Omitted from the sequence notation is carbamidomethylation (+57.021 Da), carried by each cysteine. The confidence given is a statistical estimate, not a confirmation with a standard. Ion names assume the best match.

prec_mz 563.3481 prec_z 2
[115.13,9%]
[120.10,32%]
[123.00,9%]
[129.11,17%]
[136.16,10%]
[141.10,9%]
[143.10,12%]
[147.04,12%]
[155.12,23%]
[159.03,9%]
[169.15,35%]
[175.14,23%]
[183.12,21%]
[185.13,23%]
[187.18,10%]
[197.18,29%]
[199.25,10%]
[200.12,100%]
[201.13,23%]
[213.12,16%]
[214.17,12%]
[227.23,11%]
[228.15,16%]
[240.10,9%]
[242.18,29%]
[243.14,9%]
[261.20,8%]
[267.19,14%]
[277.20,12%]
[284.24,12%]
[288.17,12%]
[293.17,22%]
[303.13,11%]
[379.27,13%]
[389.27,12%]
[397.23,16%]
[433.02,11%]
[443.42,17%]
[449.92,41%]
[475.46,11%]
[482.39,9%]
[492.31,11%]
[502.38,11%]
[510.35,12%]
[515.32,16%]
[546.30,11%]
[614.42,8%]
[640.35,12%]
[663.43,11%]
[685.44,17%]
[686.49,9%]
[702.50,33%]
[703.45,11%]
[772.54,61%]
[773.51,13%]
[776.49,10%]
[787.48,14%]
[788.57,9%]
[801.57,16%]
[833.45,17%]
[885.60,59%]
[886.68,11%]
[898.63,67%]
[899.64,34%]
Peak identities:
129.11	y1-H2O
147.04	y1
200.12	a2
228.15	b2
389.27	y3
449.92	y8^2
502.38	y4
702.50	y6
703.45	y6 M+1
801.57	y7
898.63	y8
899.64	y8 M+1
Suggested sequence: NIPVSIILEK - 0.99
PTMs: none | Precursor mass error: +1.0 ppm | Matched intensity: 30% | Bond coverage: 6 of 9 | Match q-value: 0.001 | From protein: Homoserine kinase (thrB, O66132) | Residues: 79-88 | Stretches of unproven order: N1-I2, S5-I6, L8-E9

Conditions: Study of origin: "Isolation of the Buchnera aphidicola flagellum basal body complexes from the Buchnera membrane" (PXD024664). The biological material was derived from Buchnera aphidicola str. APS (Acyrthosiphon pisum). Sample details: strain: APS (symbiont of Acyrthosiphon pisum); material: Buchnera cells isolated from pea aphids; host: Acyrthosiphon pisum line LSR1, 4th instar. Protease: trypsin. Analysis was carried out on Orbitrap Fusion. MS2 resolution: low (0.5 m/z tolerance).